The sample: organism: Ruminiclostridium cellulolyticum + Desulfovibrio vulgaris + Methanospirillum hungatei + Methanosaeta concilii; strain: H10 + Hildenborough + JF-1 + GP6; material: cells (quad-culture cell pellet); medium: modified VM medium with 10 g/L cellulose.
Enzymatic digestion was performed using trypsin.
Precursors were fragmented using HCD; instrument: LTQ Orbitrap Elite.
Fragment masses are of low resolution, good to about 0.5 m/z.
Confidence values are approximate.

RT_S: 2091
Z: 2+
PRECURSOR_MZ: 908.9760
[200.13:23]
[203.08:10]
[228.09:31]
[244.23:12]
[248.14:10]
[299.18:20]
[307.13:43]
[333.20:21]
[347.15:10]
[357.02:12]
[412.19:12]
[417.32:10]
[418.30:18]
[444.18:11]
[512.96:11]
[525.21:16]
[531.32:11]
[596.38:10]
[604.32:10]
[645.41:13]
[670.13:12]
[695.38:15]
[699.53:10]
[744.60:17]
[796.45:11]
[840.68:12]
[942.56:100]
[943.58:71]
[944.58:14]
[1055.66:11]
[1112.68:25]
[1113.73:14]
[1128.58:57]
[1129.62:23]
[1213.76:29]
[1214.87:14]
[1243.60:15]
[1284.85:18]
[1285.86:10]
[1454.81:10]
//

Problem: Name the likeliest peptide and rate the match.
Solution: NLASM[Oxidation]ATGIPAENIAVTK, 99%

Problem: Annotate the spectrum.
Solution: 248.14 = y_2, 347.15 = y_3, 418.30 = y_4, 531.32 = y_5, 645.41 = y_6, 942.56 = y_9, 1055.66 = y_10, 1112.68 = y_11, 1213.76 = y_12, 1284.85 = y_13, 228.09 = b_2, 299.18 = b_3, 604.32 = b_6, 200.13 = a_2, 943.58 = y_9 M+1, 1113.73 = y_11 M+1, 1214.87 = y_12 M+1, 1285.86 = y_13 M+1

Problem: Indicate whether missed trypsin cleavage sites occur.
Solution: It has none.